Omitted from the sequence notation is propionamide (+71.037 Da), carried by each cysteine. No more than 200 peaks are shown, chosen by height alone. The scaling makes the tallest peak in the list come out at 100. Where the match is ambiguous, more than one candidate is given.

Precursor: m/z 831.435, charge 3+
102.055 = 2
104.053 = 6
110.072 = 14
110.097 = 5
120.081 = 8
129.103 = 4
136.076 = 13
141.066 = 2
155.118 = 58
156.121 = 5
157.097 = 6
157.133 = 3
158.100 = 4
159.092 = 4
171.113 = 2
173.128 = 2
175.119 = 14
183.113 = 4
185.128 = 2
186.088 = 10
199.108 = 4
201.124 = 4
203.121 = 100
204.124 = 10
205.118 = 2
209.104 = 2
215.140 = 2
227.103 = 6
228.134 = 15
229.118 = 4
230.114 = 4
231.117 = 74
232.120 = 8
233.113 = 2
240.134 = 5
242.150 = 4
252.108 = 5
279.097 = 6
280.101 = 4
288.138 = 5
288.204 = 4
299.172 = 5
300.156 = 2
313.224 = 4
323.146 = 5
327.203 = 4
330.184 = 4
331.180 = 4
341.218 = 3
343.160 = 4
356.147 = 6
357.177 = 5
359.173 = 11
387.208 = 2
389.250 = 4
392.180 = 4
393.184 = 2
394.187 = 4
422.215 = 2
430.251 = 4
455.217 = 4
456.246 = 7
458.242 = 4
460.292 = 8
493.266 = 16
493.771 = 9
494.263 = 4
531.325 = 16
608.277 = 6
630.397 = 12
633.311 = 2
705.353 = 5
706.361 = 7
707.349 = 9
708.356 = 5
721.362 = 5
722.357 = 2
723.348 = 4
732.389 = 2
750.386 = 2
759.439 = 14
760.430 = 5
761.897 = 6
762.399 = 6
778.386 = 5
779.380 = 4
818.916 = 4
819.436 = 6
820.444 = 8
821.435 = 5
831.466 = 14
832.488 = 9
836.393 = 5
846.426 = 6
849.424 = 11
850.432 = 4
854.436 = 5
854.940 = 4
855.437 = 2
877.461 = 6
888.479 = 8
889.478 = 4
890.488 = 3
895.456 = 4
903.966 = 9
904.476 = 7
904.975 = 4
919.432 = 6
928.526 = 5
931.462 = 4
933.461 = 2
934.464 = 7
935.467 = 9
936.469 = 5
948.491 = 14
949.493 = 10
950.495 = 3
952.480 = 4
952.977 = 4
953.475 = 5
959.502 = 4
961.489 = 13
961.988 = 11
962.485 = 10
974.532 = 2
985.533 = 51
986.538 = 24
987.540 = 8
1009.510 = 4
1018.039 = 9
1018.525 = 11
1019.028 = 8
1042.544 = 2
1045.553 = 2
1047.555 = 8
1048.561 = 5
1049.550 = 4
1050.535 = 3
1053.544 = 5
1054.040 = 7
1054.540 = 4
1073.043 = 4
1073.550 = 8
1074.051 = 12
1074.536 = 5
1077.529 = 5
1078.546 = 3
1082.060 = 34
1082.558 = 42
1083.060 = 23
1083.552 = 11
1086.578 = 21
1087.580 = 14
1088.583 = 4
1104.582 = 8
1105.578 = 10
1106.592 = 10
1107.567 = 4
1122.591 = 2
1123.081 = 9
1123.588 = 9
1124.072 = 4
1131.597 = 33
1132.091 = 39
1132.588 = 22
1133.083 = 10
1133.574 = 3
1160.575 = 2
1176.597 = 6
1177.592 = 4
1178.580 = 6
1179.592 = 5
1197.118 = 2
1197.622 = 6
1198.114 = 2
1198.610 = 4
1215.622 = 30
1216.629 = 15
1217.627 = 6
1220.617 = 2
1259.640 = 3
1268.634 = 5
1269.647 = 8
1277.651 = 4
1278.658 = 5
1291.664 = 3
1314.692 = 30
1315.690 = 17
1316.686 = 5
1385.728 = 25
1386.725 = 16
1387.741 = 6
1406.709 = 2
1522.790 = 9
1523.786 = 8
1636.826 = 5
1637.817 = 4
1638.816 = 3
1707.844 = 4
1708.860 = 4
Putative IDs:
* VMVGAIDVANHAVETPEEVAATLR - 0.99
Modifications: none
Chemical formula: C107H178N30O36S
Calculated mass: 2491.2741 Da
Share of listed intensity explained: 69%
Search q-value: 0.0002
Neutral mass: 2491.283 Da
Residues whose order the peaks leave open: none
Peak labels: y1 +R = 175.119 | y2 +L = 288.204 | y3 +T = 389.250 | y4 +A = 460.292 | y5 +A = 531.325 | y6 +V = 630.397 | y7 +E = 759.439 | y8 +E = 888.479 | y9 +P = 985.533 | y9++ = 493.266 | y10 +T = 1086.578 | y11 +E = 1215.622 | y12 +V = 1314.692 | y13 +A = 1385.728 | y14 +H = 1522.790 | y14++ = 761.897 | y15 +N = 1636.826 | y15++ = 818.916 | y16 +A = 1707.844 | y16++ = 854.436 | y17++ +V = 903.966 | y18++ +D = 961.489 | y19++ +I = 1018.039 | y20++ +A = 1053.544 | y21++ +G = 1082.060 | y22++ +V = 1131.597 | y23++ +M = 1197.118 | b2 +VM = 231.117 | b3 +V = 330.184 | b4 +G = 387.208 | b5 +A = 458.242 | b11 = 1107.567 | b12 +A = 1178.580 | b13 +V = 1277.651 | b14 +E = 1406.709 | y11-H2O = 1197.622 | y11-NH3 = 1198.610 | y17-NH3++ = 895.456 | y19-NH3++ = 1009.510 | y21-H2O++ = 1073.043 | y21-NH3++ = 1073.550 | y22-H2O++ = 1122.591 | y22-NH3++ = 1123.081 | b10-H2O = 952.480 | b12-H2O = 1160.575 | b13-H2O = 1259.640 | a2 = 203.121 | a5 = 430.251 | internal-VG-CO = 129.103 | internal-VG = 157.097 | internal-AI-CO = 157.133 | internal-VA = 171.113 | internal-AI = 185.128 | internal-AN = 186.088 | internal-TP = 199.108 | internal-ID-CO = 201.124 | internal-HA = 209.104 | internal-TL = 215.140 | internal-PE = 227.103 | internal-VGA = 228.134 | internal-ID = 229.118 | internal-GAI = 242.150 | internal-NH = 252.108 | internal-MVG = 288.138 | internal-AID = 300.156 | internal-ANH = 323.146 | internal-VGAI = 341.218 | internal-PEE = 356.147 | internal-GAID = 357.177 | internal-MVGA = 359.173 | internal-ANHA = 394.187 | internal-VANH = 422.215 | internal-PEEV = 455.217 | immonium E = 102.055 | immonium M = 104.053 | immonium H = 110.072 | a2 isotope = 204.124 | b2 isotope = 232.120 | y9++ isotope = 493.771 | y14++ isotope = 762.399 | y16++ isotope = 854.940 | y16++ 2nd isotope = 855.437 | y8 isotope = 889.478 | y8 2nd isotope = 890.488 | y18++ isotope = 961.988 | y18++ 2nd isotope = 962.485 | y9 isotope = 986.538 | y9 2nd isotope = 987.540 | y20++ isotope = 1054.040 | y20++ 2nd isotope = 1054.540 | y21-NH3++ isotope = 1074.051 | y21++ isotope = 1082.558 | y21++ 2nd isotope = 1083.060 | y21++ 3rd isotope = 1083.552 | y10 isotope = 1087.580 | y10 2nd isotope = 1088.583 | y22-NH3++ isotope = 1123.588 | y22++ isotope = 1132.091 | y22++ 2nd isotope = 1132.588 | y22++ 3rd isotope = 1133.083 | b12 isotope = 1179.592 | y11 isotope = 1216.629 | y11 2nd isotope = 1217.627 | b13 isotope = 1278.658 | y12 isotope = 1315.690 | y12 2nd isotope = 1316.686 | y13 isotope = 1386.725 | y14 isotope = 1523.786 | y15 isotope = 1637.817 | y15 2nd isotope = 1638.816 | y16 isotope = 1708.860

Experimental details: Protease for the digest: trypsin. Spectrometer: Q Exactive.